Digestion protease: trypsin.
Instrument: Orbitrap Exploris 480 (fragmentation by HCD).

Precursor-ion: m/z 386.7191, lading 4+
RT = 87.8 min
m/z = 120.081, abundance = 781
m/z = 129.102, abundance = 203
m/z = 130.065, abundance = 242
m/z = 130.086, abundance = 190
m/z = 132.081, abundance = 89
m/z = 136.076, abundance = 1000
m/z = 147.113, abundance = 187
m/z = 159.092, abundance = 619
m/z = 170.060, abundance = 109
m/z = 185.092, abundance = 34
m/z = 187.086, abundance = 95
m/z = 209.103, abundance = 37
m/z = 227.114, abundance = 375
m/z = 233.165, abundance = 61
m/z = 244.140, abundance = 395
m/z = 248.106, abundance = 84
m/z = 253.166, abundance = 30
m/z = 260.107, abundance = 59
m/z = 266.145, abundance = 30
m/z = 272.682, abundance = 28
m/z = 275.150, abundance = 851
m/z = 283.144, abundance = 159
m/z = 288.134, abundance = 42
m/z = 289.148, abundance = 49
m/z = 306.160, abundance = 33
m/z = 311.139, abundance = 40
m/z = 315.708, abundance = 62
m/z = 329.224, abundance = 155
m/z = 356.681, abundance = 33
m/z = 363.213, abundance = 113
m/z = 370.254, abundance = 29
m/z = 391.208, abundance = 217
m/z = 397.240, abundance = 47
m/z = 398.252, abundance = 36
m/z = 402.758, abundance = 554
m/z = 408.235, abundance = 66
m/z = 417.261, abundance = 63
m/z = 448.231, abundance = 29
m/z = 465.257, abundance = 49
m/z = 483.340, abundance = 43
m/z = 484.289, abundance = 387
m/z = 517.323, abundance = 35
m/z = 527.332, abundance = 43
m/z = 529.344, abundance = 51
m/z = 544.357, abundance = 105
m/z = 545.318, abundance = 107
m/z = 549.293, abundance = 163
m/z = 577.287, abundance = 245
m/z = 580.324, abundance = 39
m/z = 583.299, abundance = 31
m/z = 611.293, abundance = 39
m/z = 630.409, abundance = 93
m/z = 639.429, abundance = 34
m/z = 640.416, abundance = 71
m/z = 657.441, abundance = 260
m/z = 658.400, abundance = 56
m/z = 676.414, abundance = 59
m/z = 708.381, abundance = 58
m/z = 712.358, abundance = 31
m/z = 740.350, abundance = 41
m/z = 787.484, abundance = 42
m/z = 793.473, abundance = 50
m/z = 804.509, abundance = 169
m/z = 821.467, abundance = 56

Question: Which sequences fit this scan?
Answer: SRFWYFLRQLK
Match confidence: 99%

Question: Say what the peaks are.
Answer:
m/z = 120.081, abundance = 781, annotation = imm. F
m/z = 129.102, abundance = 203, annotation = y1-H2O
m/z = 130.065, abundance = 242, annotation = unassigned
m/z = 130.086, abundance = 190, annotation = y1-NH3
m/z = 132.081, abundance = 89, annotation = unassigned
m/z = 136.076, abundance = 1000, annotation = imm. Y
m/z = 147.113, abundance = 187, annotation = y1
m/z = 159.092, abundance = 619, annotation = imm. W
m/z = 170.060, abundance = 109, annotation = unassigned
m/z = 185.092, abundance = 34, annotation = unassigned
m/z = 187.086, abundance = 95, annotation = unassigned
m/z = 209.103, abundance = 37, annotation = unassigned
m/z = 227.114, abundance = 375, annotation = b2-NH3
m/z = 233.165, abundance = 61, annotation = unassigned
m/z = 244.140, abundance = 395, annotation = b2
m/z = 248.106, abundance = 84, annotation = unassigned
m/z = 253.166, abundance = 30, annotation = unassigned
m/z = 260.107, abundance = 59, annotation = unassigned
m/z = 266.145, abundance = 30, annotation = unassigned
m/z = 272.682, abundance = 28, annotation = y4^2
m/z = 275.150, abundance = 851, annotation = unassigned
m/z = 283.144, abundance = 159, annotation = internal YF-CO
m/z = 288.134, abundance = 42, annotation = unassigned
m/z = 289.148, abundance = 49, annotation = b4^2
m/z = 306.160, abundance = 33, annotation = unassigned
m/z = 311.139, abundance = 40, annotation = internal YF
m/z = 315.708, abundance = 62, annotation = unassigned
m/z = 329.224, abundance = 155, annotation = y5^2
m/z = 356.681, abundance = 33, annotation = unassigned
m/z = 363.213, abundance = 113, annotation = a3
m/z = 370.254, abundance = 29, annotation = unassigned
m/z = 391.208, abundance = 217, annotation = b3
m/z = 397.240, abundance = 47, annotation = unassigned
m/z = 398.252, abundance = 36, annotation = internal LRQ
m/z = 402.758, abundance = 554, annotation = y6^2
m/z = 408.235, abundance = 66, annotation = unassigned
m/z = 417.261, abundance = 63, annotation = internal FLR
m/z = 448.231, abundance = 29, annotation = unassigned
m/z = 465.257, abundance = 49, annotation = unassigned
m/z = 483.340, abundance = 43, annotation = unassigned
m/z = 484.289, abundance = 387, annotation = y7^2
m/z = 517.323, abundance = 35, annotation = unassigned
m/z = 527.332, abundance = 43, annotation = y4-NH3
m/z = 529.344, abundance = 51, annotation = unassigned
m/z = 544.357, abundance = 105, annotation = y4
m/z = 545.318, abundance = 107, annotation = internal FLRQ
m/z = 549.293, abundance = 163, annotation = a4
m/z = 577.287, abundance = 245, annotation = b4
m/z = 580.324, abundance = 39, annotation = internal YFLR
m/z = 583.299, abundance = 31, annotation = unassigned
m/z = 611.293, abundance = 39, annotation = unassigned
m/z = 630.409, abundance = 93, annotation = unassigned
m/z = 639.429, abundance = 34, annotation = unassigned
m/z = 640.416, abundance = 71, annotation = y5-NH3
m/z = 657.441, abundance = 260, annotation = y5
m/z = 658.400, abundance = 56, annotation = unassigned
m/z = 676.414, abundance = 59, annotation = unassigned
m/z = 708.381, abundance = 58, annotation = unassigned
m/z = 712.358, abundance = 31, annotation = a5
m/z = 740.350, abundance = 41, annotation = b5
m/z = 787.484, abundance = 42, annotation = y6-NH3
m/z = 793.473, abundance = 50, annotation = unassigned
m/z = 804.509, abundance = 169, annotation = y6
m/z = 821.467, abundance = 56, annotation = unassigned

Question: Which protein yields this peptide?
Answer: 60S ribosomal protein L18a (LOC113498267, A0A7E5W0B5), residues 42 to 52.

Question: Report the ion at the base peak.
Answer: m/z 136.076 = imm. Y; the immonium ion of tyrosine.

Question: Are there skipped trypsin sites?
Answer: 2, C-terminal to R2 and R8.